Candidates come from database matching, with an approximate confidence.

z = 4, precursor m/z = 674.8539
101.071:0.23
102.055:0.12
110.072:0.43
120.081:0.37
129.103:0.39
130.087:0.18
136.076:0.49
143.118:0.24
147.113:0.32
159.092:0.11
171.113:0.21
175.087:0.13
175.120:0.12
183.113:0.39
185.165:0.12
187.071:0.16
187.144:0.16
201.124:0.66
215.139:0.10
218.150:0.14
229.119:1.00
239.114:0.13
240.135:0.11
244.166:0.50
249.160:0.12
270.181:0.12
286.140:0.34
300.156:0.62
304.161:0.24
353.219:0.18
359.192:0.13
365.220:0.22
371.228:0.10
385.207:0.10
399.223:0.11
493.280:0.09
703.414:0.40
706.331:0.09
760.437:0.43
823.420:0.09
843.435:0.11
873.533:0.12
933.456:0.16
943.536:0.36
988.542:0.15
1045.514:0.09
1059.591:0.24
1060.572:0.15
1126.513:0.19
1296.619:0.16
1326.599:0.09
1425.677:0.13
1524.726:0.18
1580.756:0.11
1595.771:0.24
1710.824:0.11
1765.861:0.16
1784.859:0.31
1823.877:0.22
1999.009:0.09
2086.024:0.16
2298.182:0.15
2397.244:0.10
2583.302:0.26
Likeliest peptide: LDAVVLSHYHHDHIADIGPLQFAK
Match confidence: 99%
PTMs: none; Elemental formula: C124H186N34O34; Matched intensity: 67%; Bonds covered: 16 of 23; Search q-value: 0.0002; Protein match: Probable metallo-hydrolase YhfI (yhfI, O07607); Residues: 52-75; Species: Bacillus subtilis; Stretches of unproven order: V5-L6, H8-H13, P19-L20
Fragment annotation:
- 101.071: immonium Q
- 110.072: immonium H
- 120.081: immonium F
- 129.103: y1-H2O
- 130.087: y1-NH3
- 136.076: immonium Y
- 143.118: int. AV-CO
- 147.113: y1
- 171.113: int. AV
- 183.113: y3++
- 187.071: int. DA
- 201.124: a2
- 218.150: y2
- 229.119: b2
- 270.181: int. AVV
- 286.140: int. DAV
- 300.156: b3
- 365.220: y3
- 371.228: a4
- 385.207: int. DAVV
- 399.223: b4
- 493.280: y4
- 703.414: y6
- 760.437: y7
- 823.420: y22+++
- 873.533: y8
- 988.542: y9
- 1059.591: y10
- 1524.726: b13
- 1823.877: b16
- 1999.009: y17
- 2086.024: y18
- 2298.182: y20
- 2397.244: y21
- 2583.302: y23

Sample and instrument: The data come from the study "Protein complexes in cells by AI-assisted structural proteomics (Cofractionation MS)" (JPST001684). Source organism: Bacillus subtilis subsp. subtilis str. 168. The sample: strain: 168. Enzymatic digestion was performed using trypsin. Data acquired on Q Exactive.